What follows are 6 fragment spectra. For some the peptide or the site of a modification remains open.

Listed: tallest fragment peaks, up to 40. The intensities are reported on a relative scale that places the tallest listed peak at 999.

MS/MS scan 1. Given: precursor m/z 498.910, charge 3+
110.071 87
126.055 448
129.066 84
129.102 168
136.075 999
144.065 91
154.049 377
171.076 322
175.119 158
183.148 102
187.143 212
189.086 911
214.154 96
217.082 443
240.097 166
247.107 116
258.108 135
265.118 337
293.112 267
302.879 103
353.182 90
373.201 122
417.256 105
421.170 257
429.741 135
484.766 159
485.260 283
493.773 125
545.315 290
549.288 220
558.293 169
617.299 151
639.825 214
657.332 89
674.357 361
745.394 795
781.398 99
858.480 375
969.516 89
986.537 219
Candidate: SQ(+0.98)YEQLAEQNRK
Conf.: near certain
Matched peaks: 129.102 (y1-H2O), 136.075 (imm. Y), 189.086 (a2), 217.082 (b2), 240.097 (EQ-H2O internal), 258.108 (EQ internal), 265.118 (Q(+0.98)Y-CO internal), 293.112 (Q(+0.98)Y internal), 373.201 (y6 2+), 417.256 (y3), 421.170 (YEQ internal), 429.741 (y7 2+), 484.766 (y8-H2O 2+), 485.260 (y8-NH3 2+), 493.773 (y8 2+), 545.315 (y4), 549.288 (y9-H2O 2+), 558.293 (y9 2+), 639.825 (y10 2+), 657.332 (y5-NH3), 674.357 (y5), 745.394 (y6), 858.480 (y7), 969.516 (y8-NH3), 986.537 (y8)

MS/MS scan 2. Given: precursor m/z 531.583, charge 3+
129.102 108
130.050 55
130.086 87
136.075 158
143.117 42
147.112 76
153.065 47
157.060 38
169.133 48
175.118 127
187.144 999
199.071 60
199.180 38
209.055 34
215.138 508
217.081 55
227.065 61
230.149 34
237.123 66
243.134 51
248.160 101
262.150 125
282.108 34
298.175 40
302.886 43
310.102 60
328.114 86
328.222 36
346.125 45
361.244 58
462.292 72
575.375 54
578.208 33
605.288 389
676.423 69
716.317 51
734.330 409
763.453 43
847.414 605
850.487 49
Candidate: (+42.01)-DSTYSM(+15.99)SSTLTLTK
Conf.: very likely
Matched peaks: 129.102 (y1-H2O), 130.050 (a1), 130.086 (y1-NH3), 136.075 (imm. Y), 147.112 (y1), 217.081 (a2), 227.065 (b2-H2O), 230.149 (y2-H2O), 248.160 (y2), 328.114 (b3-H2O), 328.222 (LTL internal), 346.125 (b3), 361.244 (y3), 462.292 (y4), 575.375 (y5), 578.208 (b5-H2O), 676.423 (y6), 763.453 (y7), 850.487 (y8)

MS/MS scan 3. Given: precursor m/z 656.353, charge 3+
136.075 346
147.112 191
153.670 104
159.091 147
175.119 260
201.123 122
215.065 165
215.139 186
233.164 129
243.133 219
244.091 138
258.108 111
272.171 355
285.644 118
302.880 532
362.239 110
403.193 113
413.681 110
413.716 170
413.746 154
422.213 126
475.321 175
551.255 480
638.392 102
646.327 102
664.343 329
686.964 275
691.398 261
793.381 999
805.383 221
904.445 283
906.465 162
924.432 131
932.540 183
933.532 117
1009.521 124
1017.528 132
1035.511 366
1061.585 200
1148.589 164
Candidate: HGVQELEIELQSQ(+0.98)LSKK
Conf.: very likely
Matched peaks: 147.112 (y1), 201.123 (LS internal), 215.139 (EL-CO internal), 243.133 (EL internal), 258.108 (QE internal), 362.239 (y3), 422.213 (b4), 475.321 (y4), 551.255 (b5), 646.327 (b6-H2O), 664.343 (b6), 691.398 (y6), 793.381 (b7), 906.465 (b8), 932.540 (y8), 1035.511 (b9), 1061.585 (y9), 1148.589 (b10)

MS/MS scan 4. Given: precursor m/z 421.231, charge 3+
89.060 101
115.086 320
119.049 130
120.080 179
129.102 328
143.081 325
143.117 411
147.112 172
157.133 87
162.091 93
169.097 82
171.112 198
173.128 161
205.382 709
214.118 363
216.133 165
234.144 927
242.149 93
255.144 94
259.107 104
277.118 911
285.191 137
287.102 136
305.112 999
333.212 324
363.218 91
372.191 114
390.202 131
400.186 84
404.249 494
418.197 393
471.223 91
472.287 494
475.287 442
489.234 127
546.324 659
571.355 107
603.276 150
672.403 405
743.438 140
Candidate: (+42.01)-DFLAGGIAAAVSK
Conf.: likely
Matched peaks: 115.086 (AA-CO internal), 120.080 (imm. F), 129.102 (y1-H2O), 143.081 (AA internal), 143.117 (GI-CO internal), 147.112 (y1), 171.112 (GI internal), 214.118 (AAA internal), 216.133 (y2-H2O), 234.144 (y2), 242.149 (LAG internal), 277.118 (a2), 287.102 (b2-H2O), 305.112 (b2), 333.212 (y3), 390.202 (a3), 400.186 (b3-H2O), 404.249 (y4), 418.197 (b3), 471.223 (b4-H2O), 475.287 (y5), 489.234 (b4), 546.324 (y6), 603.276 (b6)

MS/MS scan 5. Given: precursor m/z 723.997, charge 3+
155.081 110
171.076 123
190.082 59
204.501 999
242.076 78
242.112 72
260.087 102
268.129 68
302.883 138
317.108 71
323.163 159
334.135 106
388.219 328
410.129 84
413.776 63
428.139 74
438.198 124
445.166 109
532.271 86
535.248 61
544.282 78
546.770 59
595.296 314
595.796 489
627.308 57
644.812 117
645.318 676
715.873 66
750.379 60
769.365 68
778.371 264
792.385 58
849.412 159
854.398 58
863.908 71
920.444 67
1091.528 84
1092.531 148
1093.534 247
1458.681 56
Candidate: GSDGQP(+15.99)GPP(+15.99)GPP(+15.99)GTAGFP(+15.99)GSP(+15.99)GAK
Conf.: likely
Matched peaks: 155.081 (GP internal), 171.076 (P(+15.99)G internal), 242.076 (b3-H2O), 242.112 (QP(+15.99) internal), 260.087 (b3), 268.129 (P(+15.99)GP internal), 317.108 (b4), 323.163 (y7 2+), 388.219 (y4), 428.139 (b5-NH3), 438.198 (P(+15.99)GPP(+15.99)G internal), 445.166 (b5), 532.271 (y6), 535.248 (P(+15.99)GPP(+15.99)GP internal), 627.308 (y7-H2O), 644.812 (y14 2+), 645.318 (y7), 769.365 (y17-H2O 2+), 778.371 (y17 2+), 792.385 (y8), 849.412 (y9), 854.398 (y19-H2O 2+), 920.444 (y10), 1458.681 (y16)

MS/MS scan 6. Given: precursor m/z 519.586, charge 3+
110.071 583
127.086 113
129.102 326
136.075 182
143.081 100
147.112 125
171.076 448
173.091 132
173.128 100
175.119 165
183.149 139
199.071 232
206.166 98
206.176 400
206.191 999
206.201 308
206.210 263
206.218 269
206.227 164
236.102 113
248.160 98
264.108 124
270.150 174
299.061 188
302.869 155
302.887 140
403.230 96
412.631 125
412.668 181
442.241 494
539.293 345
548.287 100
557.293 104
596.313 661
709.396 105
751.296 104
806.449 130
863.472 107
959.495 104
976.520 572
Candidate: no reliable match

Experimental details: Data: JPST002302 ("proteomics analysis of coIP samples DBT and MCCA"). The sample under study is from Mus musculus. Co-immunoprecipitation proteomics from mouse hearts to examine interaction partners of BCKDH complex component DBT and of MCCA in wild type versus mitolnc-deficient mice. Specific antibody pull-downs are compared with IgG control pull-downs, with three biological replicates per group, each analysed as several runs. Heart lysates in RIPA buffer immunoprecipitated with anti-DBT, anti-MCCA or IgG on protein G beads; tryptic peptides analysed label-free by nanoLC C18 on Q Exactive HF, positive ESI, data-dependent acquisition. Digested with trypsin. Fragmentation type: HCD.